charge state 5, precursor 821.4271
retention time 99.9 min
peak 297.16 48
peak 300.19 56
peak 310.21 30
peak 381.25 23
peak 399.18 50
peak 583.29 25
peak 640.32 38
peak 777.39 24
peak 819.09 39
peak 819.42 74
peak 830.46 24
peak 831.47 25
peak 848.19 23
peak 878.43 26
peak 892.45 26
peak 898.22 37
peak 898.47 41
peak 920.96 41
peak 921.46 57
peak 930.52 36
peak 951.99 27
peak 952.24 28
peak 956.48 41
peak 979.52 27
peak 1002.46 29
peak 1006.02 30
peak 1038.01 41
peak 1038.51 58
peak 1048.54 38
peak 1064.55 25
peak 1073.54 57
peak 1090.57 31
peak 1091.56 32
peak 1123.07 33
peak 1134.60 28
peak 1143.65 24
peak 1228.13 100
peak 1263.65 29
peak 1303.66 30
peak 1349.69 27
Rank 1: TVVSQSLTQSHPAQIAPLVAYAGHGLGYAHGLTHGLAHGW (confidence 0.90)
Chemical formula: C186H280N54O52 | Monoisotopic mass: 4102.0926 Da | Mass error: +1.6 ppm | Taxon: Bombyx mori | Observed mass: 4102.099 Da | Residues the ladder does not order: T1-V3, S4-I15, P17-L18, H24-H30, G31-L32, G35-A37, H38-W40
Assigned peaks: [(297.16, "PAQ internal"), (300.19, "b3"), (310.21, "PLV internal"), (381.25, "APLV internal"), (399.18, "y3"), (640.32, "y6"), (777.39, "y7"), (819.09, "y24^3+"), (819.42, "y24^3+ isotope"), (878.43, "y8"), (892.45, "y17^2+"), (920.96, "y18^2+"), (921.46, "y18^2+ isotope"), (956.48, "y19^2+"), (1038.01, "y20^2+"), (1038.51, "y20^2+ isotope"), (1048.54, "y10"), (1073.54, "y21^2+"), (1123.07, "y22^2+"), (1228.13, "y24^2+"), (1263.65, "y25^2+")]

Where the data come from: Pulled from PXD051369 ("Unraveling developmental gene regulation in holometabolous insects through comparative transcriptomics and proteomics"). Source species: Bombyx mori. Conditions of this sample: material: whole animal; time: pupa, day 3 post-pupation; stage: pupa. Digest: trypsin. The peptide ions were fragmented by HCD; the mass spectrometer was Orbitrap Exploris 480.